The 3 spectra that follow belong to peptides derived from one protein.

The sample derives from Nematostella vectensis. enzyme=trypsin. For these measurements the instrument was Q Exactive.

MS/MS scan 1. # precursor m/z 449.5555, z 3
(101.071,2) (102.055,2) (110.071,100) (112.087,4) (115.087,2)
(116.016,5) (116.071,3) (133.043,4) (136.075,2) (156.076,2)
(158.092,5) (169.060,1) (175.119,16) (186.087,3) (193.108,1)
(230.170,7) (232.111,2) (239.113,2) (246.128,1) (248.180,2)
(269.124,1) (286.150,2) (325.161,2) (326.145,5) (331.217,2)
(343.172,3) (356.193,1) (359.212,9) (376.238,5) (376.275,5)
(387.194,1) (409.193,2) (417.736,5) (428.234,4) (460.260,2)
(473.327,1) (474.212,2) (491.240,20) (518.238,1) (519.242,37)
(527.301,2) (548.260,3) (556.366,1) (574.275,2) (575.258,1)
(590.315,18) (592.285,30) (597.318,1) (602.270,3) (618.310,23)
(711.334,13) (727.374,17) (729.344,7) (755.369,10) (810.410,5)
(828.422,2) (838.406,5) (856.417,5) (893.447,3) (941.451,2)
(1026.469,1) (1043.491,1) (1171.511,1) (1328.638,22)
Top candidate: [TMT6plex]-EC[Carbamidomethyl]VHTMGQR [0.99]
Fragment ions:
101.071: Q immonium
102.055: E immonium
110.071: H immonium
112.087: R-17 immonium
133.043: C(cam) immonium
158.092: y1-17
175.119: y1
186.087: int GQ
230.170: tag ion
239.113: int HT
286.150: y2-17
331.217: a1
343.172: y3-17
359.212: b1
474.212: y4-17
491.240: y4
519.242: b2
574.275: y5-18
575.258: y5-17
590.315: a3
592.285: y5
618.310: b3
711.334: y6-18
727.374: a4
729.344: y6
755.369: b4
810.410: y7-18
828.422: a5
838.406: b5-18
856.417: b5
1026.469: b7-18

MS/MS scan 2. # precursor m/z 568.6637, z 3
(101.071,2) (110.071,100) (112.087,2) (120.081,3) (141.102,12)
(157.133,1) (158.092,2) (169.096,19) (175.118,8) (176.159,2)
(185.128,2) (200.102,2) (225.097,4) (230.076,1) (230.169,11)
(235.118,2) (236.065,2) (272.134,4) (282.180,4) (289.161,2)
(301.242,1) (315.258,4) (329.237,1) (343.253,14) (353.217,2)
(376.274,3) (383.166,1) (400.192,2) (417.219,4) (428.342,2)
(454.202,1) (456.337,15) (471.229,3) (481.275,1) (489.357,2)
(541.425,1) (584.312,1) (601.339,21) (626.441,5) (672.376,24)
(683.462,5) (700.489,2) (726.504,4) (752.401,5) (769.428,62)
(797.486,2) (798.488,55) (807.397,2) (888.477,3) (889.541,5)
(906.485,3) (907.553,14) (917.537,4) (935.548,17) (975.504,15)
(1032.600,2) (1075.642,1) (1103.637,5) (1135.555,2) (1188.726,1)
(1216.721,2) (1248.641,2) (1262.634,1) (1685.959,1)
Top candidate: [TMT6plex]-LLLGGDHPAIAQNR [0.99]
Fragment ions:
101.071: Q immonium
110.071: H immonium
112.087: R-17 immonium
141.102: int PA-28
157.133: int AI-28
158.092: y1-17
169.096: int PA
175.118: y1
185.128: int AI
200.102: int AQ
230.076: int GGD
230.169: tag ion
235.118: int HP
272.134: y2-17
282.180: int PAI
289.161: y2
315.258: a1
343.253: b1
353.217: int PAIA
400.192: y3-17
417.219: y3
428.342: a2
456.337: b2
471.229: y4-17
481.275: int PAIAQ
541.425: a3
584.312: y5-17
601.339: y5
626.441: b4
672.376: y6
683.462: b5
752.401: y7-17
769.428: y7
798.488: b6
906.485: y8
907.553: a7
917.537: b7-18
935.548: b7
1032.600: b8
1075.642: a9
1103.637: b9
1135.555: y11
1188.726: a10
1216.721: b10
1248.641: y12

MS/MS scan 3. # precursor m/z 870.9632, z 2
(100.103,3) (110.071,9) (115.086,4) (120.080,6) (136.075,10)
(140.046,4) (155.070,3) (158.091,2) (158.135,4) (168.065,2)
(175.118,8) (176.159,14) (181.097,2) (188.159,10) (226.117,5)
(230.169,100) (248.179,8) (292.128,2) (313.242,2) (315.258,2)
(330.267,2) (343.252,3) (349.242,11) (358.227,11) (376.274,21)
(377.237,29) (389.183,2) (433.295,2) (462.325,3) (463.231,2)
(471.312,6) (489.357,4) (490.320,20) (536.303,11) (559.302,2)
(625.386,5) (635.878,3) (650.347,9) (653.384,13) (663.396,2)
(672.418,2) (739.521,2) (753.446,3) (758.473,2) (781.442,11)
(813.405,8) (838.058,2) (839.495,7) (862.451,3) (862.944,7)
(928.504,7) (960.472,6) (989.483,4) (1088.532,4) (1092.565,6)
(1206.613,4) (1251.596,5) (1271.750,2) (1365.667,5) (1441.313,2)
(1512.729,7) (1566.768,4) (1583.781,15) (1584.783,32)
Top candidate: [TMT6plex]-FLYQFYNC[Carbamidomethyl]K[TMT6plex] [0.99]
Fragment ions:
120.080: F immonium
136.075: Y immonium
230.169: tag ion
349.242: a1
376.274: y1
377.237: b1
462.325: a2
490.320: b2
536.303: y2
625.386: a3
650.347: y3
653.384: b3
753.446: a4
781.442: b4
813.405: y4
862.451: precursor-17^2
928.504: b5
960.472: y5
1088.532: y6
1251.596: y7

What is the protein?
Aspartate aminotransferase (NEMVEDRAFT_v1g246662, A7SPW2).

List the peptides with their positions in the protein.
LLLGGDHPAIAQNR (90-103), FLYQFYNCK (122-130), ECVHTMGQR (320-328).

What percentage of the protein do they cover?
Of 413 residues, they cover 32 (8%).